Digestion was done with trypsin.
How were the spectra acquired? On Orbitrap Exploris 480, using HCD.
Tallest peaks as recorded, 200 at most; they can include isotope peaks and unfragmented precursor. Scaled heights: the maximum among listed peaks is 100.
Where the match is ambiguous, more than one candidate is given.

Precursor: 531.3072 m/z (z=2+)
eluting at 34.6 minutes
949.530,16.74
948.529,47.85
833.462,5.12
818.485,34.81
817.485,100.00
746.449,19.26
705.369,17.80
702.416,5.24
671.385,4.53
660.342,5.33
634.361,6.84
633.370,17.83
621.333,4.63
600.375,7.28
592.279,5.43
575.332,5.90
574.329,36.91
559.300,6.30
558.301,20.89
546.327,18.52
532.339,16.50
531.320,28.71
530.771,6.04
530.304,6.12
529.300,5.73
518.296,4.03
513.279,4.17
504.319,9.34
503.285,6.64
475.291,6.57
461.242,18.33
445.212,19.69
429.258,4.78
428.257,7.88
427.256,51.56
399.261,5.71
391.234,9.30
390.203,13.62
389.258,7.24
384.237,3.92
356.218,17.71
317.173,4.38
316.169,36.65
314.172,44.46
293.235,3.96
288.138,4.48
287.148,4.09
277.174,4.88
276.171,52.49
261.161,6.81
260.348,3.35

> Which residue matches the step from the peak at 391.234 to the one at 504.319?
The observed gap, 113.085, agrees with the residue mass of leucine or isoleucine (L/I), 113.084.

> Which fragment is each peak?
817.485 (y7) | 276.171 (int. FK) | 427.256 (int. ALEL) | 948.529 (y8) | 314.172 (int. ALE) | 316.169 (b3) | 818.485 (y7 isotope) | 558.301 (b5) | 445.212 (int. MALE) | 746.449 (y6) | 633.370 (y5) | 356.218 (int. LEL) | 949.530 (y8 isotope) | 390.203 (int. ELF) | 504.319 (y4) | 391.234 (y3) | 428.257 (int. ALEL isotope) | 389.258 (int. LFK) | 261.161 (int. LF) | 559.300 (b5 isotope) | 530.304 (a5) | 277.174 (int. FK isotope) | 429.258 (int. ALEL 2nd isotope) | 671.385 (b6) | 317.173 (b3 isotope)

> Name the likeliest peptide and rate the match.
IMALELFKP, 0.99

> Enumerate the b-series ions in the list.
b3, b5 and b6.

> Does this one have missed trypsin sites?
Zero missed sites.